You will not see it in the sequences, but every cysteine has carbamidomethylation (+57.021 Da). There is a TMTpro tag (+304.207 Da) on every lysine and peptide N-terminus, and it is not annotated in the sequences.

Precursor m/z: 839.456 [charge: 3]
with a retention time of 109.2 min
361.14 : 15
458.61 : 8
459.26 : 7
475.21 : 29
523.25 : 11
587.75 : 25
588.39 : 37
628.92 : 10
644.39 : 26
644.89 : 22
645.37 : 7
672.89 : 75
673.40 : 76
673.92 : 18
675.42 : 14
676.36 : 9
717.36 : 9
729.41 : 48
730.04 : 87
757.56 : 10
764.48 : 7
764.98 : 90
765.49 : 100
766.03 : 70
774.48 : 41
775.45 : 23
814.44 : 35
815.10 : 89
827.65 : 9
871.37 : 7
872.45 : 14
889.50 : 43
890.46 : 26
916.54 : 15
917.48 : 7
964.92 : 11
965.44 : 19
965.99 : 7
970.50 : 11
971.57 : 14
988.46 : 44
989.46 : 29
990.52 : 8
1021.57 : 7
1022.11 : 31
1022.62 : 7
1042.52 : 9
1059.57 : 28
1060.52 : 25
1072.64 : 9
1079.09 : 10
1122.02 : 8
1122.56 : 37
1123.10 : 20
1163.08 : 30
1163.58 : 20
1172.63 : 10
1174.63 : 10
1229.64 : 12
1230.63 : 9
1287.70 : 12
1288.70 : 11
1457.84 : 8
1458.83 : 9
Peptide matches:
1. EAAVAGLEELGLAVDGELNSVR - confident
Mods: only the fixed ones | Matched intensity: 50% | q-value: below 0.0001 | Protein: Acetate kinase (ackA, A0A291QG80) | Protein positions: 343-364 | Organism: Streptomyces formicae | Neutral mass: 2515.346 Da | Residues whose order the peaks leave open: E1-V4, A5-L7, V21-R22
Marked peaks: 361.14 [y(3)] | 475.21 [y(4)] | 588.39 [y(5)] | 672.89 [b(11)++] | 675.42 [b(4)] | 717.36 [y(6)] | 729.41 [b(12)++] | 764.98 [b(13)++] | 774.48 [y(7)] | 775.45 [y(7) M+1] | 814.44 [b(14)++] | 871.37 [y(8)-H2O] | 872.45 [y(8)-NH3 or b(15)++] | 889.50 [y(8)] | 890.46 [y(8) M+1] | 916.54 [b(7)] | 917.48 [b(7) M+1] | 965.44 [b(17)++] | 970.50 [y(9)-H2O] | 988.46 [y(9)] | 989.46 [y(9) M+1] | 1021.57 [b(18)++] | 1042.52 [y(10)-NH3 or y(21)++] | 1059.57 [y(10)] | 1122.56 [b(20)++] | 1172.63 [y(11)] | 1174.63 [b(9)] | 1229.64 [y(12)] | 1230.63 [y(12) M+1] | 1287.70 [b(10)] | 1288.70 [b(10) M+1] | 1457.84 [b(12)] | 1458.83 [b(12) M+1]

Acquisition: Sample organism: Streptomyces formicae. Conditions of this sample: material: whole-cell biomass; medium: SFM agar; time: 5 days growth. The sample was digested using trypsin. Mass spectrometer Orbitrap Eclipse, fragmentation CID. Fragments were measured at unit resolution, so match them within 0.5 m/z.